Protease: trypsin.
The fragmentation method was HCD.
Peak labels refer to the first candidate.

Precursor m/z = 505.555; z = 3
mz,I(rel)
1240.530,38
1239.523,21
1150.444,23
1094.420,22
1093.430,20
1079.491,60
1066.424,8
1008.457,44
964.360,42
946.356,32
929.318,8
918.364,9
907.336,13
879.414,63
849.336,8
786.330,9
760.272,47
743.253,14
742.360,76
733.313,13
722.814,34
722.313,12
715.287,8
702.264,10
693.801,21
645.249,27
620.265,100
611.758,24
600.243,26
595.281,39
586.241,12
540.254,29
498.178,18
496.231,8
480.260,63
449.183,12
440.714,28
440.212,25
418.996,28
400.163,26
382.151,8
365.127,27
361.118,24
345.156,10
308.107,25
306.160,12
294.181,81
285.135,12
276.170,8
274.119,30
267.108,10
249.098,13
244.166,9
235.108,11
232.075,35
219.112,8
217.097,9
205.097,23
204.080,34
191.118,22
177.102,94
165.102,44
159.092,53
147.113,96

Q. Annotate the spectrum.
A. y_1 at 147.113; y_2 at 294.181; y_3 at 480.260; y_4 at 595.281; y_5 at 742.360; y_6 at 879.414; y_6++ at 440.212; y_7 at 1008.457; y_8 at 1079.491; y_8++ at 540.254; y_9 at 1239.523; y_9++ at 620.265; y_10++ at 693.801; y_11++ at 722.313; y_2-H2O at 276.170; y_9-NH3++ at 611.758; int. GF-CO at 177.102; int. C(cam)A-CO at 204.080; int. GF at 205.097; int. C(cam)A at 232.075; int. EH-H2O at 249.098; int. EH at 267.108; int. HF at 285.135; int. FC(cam) at 308.107; int. C(cam)AE at 361.118; int. GFC(cam) at 365.127; int. HFD at 400.163; int. FDW at 449.183; int. C(cam)AEH at 498.178; int. HFDW at 586.241; immonium W at 159.092; y_6++ iso1 at 440.714

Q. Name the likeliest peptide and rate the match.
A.
1) AGFC(cam)AEHFDWFK [0.99]

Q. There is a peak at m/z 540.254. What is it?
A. m/z 540.254 is due to y_8++, that is, the last 8 residues (AEHFDWFK), charge 2+.